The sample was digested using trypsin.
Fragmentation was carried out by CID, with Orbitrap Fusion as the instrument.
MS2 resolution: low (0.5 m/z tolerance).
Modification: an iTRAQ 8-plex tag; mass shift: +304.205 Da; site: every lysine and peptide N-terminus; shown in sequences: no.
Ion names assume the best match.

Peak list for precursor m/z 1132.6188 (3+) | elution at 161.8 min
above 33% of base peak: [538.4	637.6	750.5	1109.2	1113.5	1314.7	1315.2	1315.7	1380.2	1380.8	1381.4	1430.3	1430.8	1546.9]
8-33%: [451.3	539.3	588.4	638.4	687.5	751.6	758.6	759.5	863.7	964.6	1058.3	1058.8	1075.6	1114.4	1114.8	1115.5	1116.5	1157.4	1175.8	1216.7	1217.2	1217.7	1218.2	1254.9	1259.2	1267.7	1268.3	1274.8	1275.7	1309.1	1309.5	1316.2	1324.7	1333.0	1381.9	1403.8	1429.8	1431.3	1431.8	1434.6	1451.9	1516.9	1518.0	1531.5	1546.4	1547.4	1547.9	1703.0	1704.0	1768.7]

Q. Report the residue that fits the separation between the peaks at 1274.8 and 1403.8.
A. A difference of 129.0 is observed; it matches glutamate (E), residue mass 129.0.

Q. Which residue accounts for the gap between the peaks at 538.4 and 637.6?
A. The gap equals 99.2 and corresponds to valine (V), which has a residue mass of 99.1.

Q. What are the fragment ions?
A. 451.3 -> y1 +K; 538.4 -> y2 +S; 637.6 -> y3 +V; 750.5 -> y4 +I; 863.7 -> y5 +L; 964.6 -> y6 +T; 1451.9 -> y10; 588.4 -> b3 +GIL; 687.5 -> b4 +V; 758.6 -> b5 +A; 1175.8 -> b10; 1274.8 -> b11 +V; 1403.8 -> b12 +E; 1516.9 -> b13 +L; 1703.0 -> b14 +W; 1216.7 -> b20 2+; 1380.2 -> b23 2+ +TLI; 1429.8 -> b24 2+ +V; 1075.6 -> y7-H2O; 1314.7 -> b22-H2O 2+; 539.3 -> y2 iso1; 638.4 -> y3 iso1; 751.6 -> y4 iso1; 759.5 -> b5 iso1; 1275.7 -> b11 iso1; 1704.0 -> b14 iso1

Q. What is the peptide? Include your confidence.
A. GILVASDSGAVELWELDENETLIVSK
Assignment confidence: 99%

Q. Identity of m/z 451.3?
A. Identity of m/z 451.3: y1 - the last residue (K), charge 1+.

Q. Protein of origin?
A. Methylosome protein WDR77 (Wdr77, Q4QR85), residues 93 to 118.

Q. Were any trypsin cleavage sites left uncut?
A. No missed sites.